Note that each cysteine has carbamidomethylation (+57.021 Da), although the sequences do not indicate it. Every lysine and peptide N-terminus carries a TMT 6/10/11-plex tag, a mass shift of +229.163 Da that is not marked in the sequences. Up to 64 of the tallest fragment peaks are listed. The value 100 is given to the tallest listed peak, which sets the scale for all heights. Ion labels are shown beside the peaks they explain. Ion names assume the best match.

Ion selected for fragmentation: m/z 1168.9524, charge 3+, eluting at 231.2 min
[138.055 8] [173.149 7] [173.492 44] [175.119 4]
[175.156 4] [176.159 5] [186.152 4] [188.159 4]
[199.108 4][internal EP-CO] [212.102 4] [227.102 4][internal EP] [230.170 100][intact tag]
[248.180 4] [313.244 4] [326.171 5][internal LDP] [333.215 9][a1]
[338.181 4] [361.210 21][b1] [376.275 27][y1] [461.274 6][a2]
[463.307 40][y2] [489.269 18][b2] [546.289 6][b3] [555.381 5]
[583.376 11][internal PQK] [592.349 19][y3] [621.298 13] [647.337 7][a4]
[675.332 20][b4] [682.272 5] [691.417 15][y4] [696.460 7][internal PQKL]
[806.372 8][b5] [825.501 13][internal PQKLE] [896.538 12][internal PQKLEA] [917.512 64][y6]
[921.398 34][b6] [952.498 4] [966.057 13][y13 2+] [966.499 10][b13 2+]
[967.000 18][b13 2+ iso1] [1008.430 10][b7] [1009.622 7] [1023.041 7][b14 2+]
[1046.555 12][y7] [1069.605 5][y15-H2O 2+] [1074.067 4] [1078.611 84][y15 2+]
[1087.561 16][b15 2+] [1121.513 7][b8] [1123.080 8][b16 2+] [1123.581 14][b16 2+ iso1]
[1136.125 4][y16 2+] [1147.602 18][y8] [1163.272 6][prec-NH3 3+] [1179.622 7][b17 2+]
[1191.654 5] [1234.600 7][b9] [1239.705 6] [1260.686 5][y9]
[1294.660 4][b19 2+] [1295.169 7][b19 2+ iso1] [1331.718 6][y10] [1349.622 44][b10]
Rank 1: MQGEMDSLLDPQKLEAITEPEVESK
Certainty: secure
Modifications: only the fixed ones; Formula: C143[13C]12H257N32[15N]3O51S2; Explained intensity: 84%; Bond coverage: 22 of 24; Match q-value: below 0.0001; Measured neutral mass: 3503.835 Da; Order not shown by the fragments: P11-Q12, P20-E21

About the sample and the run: The sample was taken from Sus scrofa domesticus. Recorded for this sample: strain: Large White; material: myocardial tissue. The protease here was trypsin. Measured on Orbitrap Fusion (HCD).